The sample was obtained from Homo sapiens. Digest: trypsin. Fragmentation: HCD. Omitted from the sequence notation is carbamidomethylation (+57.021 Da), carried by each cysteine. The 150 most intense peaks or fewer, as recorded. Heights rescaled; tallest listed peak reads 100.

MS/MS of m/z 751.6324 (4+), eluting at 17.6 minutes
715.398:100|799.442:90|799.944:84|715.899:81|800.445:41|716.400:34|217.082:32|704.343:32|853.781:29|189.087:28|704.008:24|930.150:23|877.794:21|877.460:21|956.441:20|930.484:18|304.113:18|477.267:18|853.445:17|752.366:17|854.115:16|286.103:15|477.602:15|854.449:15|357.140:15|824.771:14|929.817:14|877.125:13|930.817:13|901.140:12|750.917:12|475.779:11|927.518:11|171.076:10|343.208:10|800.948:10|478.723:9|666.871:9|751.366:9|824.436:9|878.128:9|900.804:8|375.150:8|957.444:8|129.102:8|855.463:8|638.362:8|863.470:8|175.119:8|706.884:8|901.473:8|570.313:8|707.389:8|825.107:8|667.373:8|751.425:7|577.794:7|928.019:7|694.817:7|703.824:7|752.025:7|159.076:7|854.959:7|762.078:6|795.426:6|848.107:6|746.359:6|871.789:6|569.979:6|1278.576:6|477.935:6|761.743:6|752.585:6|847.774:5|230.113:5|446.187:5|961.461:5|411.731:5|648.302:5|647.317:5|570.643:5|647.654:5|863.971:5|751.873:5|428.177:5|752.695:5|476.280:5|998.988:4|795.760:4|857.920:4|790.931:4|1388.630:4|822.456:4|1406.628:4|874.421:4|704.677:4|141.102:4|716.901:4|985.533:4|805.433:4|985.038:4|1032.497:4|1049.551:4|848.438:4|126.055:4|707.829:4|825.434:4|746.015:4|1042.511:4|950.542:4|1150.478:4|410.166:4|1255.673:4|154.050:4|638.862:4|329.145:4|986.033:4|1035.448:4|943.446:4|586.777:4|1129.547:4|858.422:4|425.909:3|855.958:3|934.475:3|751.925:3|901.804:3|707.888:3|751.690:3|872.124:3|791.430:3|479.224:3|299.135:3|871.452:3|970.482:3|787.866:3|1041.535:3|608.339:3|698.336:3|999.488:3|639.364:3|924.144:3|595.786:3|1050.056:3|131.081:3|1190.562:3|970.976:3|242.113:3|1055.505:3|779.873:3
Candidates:
- SESAASSTGKEDKQPAPGPVEKPPREPAR (0.99)
PTMs: none; Molecular formula: C126H207N39O46; Precursor error: -1.7 ppm; Explained intensity: 74%; Bonds covered: 19 of 28; Protein: Telomeric repeat-binding factor 2 (TERF2, Q15554); Protein's organism: Homo sapiens; Order not shown by the fragments: S1-E2, G9-K10, P15-A16, P19-E21, P23-E26, P27-A28
Peaks accounted for:
y1: 175.12
y3: 343.21
y7: 822.46
y7^2+: 411.73
y8: 950.54
y8^2+: 475.78
y11^2+: 638.36
y11^3+: 425.91
y12^2+: 666.87
y13^2+: 715.40
y13^3+: 477.27
y15^2+: 799.44
y16^2+: 863.47
y17^2+: 927.52
y18^2+: 985.04
y19^2+: 1049.55
y21^3+: 761.74
y22^3+: 795.43
y23^3+: 824.44
y24^3+: 853.45
y25^3+: 877.13
y26^3+: 900.80
y27^3+: 929.82
b2: 217.08
b3: 304.11
b4: 375.15
b5: 446.19
b11: 1035.45
b12: 1150.48
b13: 1278.58
b14: 1406.63
b14^2+: 703.82
b16^2+: 787.87
y7-NH3: 805.43
y13-NH3^2+: 706.88
y15-NH3^2+: 790.93
b3-H2O: 286.10
b4-H2O: 357.14
b5-H2O: 428.18
b14-H2O: 1388.63
b14-H2O^2+: 694.82
a2: 189.09
internal SA-CO: 131.08
internal SA: 159.08
internal SAA: 230.11
internal PGPVEK: 608.34
y8^2+ iso1: 476.28
y13^3+ iso1: 477.60
y13^3+ iso2: 477.94
y11^2+ iso1: 638.86
y11^2+ iso2: 639.36
y12^2+ iso1: 667.37
y13-NH3^2+ iso1: 707.39
y13-NH3^2+ iso2: 707.89
y13^2+ iso1: 715.90
y13^2+ iso2: 716.40
y13^2+ iso3: 716.90
y21^3+ iso1: 762.08
y15-NH3^2+ iso1: 791.43
y22^3+ iso1: 795.76
y15^2+ iso1: 799.94
y15^2+ iso2: 800.45
y15^2+ iso3: 800.95
y23^3+ iso1: 824.77
y23^3+ iso2: 825.11
y23^3+ iso3: 825.43
y24^3+ iso1: 853.78
y24^3+ iso2: 854.12
y24^3+ iso3: 854.45
y16^2+ iso1: 863.97
y25^3+ iso1: 877.46
y25^3+ iso2: 877.79
y25^3+ iso3: 878.13
y26^3+ iso1: 901.14
y26^3+ iso2: 901.47
y26^3+ iso3: 901.80
y17^2+ iso1: 928.02
y27^3+ iso1: 930.15
y27^3+ iso2: 930.48
y27^3+ iso3: 930.82
y18^2+ iso1: 985.53
y18^2+ iso2: 986.03
y19^2+ iso1: 1050.06